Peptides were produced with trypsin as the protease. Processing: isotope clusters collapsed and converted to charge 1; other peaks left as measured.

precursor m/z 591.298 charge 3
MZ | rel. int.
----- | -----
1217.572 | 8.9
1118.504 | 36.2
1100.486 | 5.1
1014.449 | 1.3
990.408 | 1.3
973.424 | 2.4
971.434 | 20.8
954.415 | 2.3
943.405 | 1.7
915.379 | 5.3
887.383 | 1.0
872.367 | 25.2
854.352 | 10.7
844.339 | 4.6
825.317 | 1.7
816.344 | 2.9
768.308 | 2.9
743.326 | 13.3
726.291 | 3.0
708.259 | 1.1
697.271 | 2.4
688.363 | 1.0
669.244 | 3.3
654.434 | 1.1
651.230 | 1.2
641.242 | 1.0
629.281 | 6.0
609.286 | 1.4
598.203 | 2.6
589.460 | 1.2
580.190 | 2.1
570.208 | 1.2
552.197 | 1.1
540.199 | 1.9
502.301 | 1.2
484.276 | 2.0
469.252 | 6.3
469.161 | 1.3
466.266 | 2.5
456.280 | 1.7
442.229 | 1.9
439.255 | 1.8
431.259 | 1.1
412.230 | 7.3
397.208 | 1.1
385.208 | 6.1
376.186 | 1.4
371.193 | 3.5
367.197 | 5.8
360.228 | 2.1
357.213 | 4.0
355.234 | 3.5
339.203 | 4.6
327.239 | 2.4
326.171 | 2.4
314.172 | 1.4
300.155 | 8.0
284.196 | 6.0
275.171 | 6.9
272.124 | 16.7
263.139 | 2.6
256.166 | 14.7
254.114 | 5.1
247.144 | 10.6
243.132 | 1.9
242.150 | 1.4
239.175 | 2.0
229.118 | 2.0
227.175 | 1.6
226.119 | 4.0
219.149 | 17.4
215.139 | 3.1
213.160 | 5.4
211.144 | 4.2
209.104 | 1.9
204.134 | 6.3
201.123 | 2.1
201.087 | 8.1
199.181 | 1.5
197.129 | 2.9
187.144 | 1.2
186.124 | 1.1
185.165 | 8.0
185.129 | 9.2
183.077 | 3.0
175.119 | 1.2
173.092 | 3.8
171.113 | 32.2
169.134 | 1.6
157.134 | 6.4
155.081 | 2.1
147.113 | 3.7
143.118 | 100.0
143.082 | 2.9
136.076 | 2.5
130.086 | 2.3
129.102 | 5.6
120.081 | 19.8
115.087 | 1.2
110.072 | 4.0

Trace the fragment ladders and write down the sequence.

The precursor sits at m/z 591.298 with charge 3+, so the neutral mass is 1770.872 Da.

With water plus a proton (19.018) as the starting point, the y ladder from the C-terminus reads:
y1 147.113: +128.095 = K
y2 204.134: +57.021 = G
y3 275.171: +71.037 = A
y4 412.230: +137.059 = H
y5 469.252: +57.022 = G
y6 629.281: +160.029 = C(+57.02)
y7 743.326: +114.045 = N
y8 872.367: +129.041 = E
y9 971.434: +99.067 = V
y10 1118.504: +147.070 = F
y11 1217.572: +99.068 = V
Difference between MH+ and the last y ion: 554.31 = a gap that this step does not resolve

b-ion ladder, read starting at the N-terminus, from a single proton (1.007):
b2 171.113: +170.106 = perhaps A + V, or G + L/I (order unknown)
b3 300.155: +129.042 = E
b4 371.193: +71.038 = A
b5 442.229: +71.036 = A

Joining the ladders at b 442.229 and y 1217.572: 113.09 = L/I

So far the sequence reads [gap 170.106]EAALVFVENC[Carbamidomethyl]GHAGK, with masses in place of the unread parts. Each L may be isoleucine.

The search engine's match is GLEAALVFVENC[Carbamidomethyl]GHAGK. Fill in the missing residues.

GL weighs 170.106, for the gap of 170.106.
Its calculated mass is 1770.872 Da, and the precursor gives 1770.872.

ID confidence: very high
What each peak is: 110.07 (imm H), 115.09 (internal AA-CO), 120.08 (imm F), 129.10 (y1-H2O), 130.09 (y1-NH3), 143.08 (internal AA), 143.12 (a2), 147.11 (y1), 157.13 (internal AL-CO), 171.11 (b2), 173.09 (internal EA-CO), 183.08 (internal EA-H2O), 185.13 (internal AL), 185.17 (internal LV-CO), 186.12 (y2-H2O), 201.09 (internal EA), 201.12 (internal VE-CO), 204.13 (y2), 209.10 (internal HA), 213.16 (internal LV), 215.14 (internal LE-CO), 219.15 (internal VF-CO), 229.12 (internal VE), 243.13 (internal LE), 247.14 (internal VF), 254.11 (internal EAA-H2O), 256.17 (internal AAL), 272.12 (internal EAA), 275.17 (y3), 284.20 (internal ALV), 300.16 (b3), 314.17 (internal LEA), 355.23 (internal AALV), 360.23 (internal LVF), 371.19 (b4), 376.19 (internal FVE), 385.21 (internal LEAA), 412.23 (y4), 442.23 (b5), 469.16 (internal NC[Carbamidomethyl]GH), 469.25 (y5), 609.29 (y11(2+)), 629.28 (y6), 726.29 (y7-NH3), 743.33 (y7), 854.35 (y8-H2O), 872.37 (y8), 954.42 (y9-NH3), 971.43 (y9), 1100.49 (y10-H2O), 1118.50 (y10), 1217.57 (y11)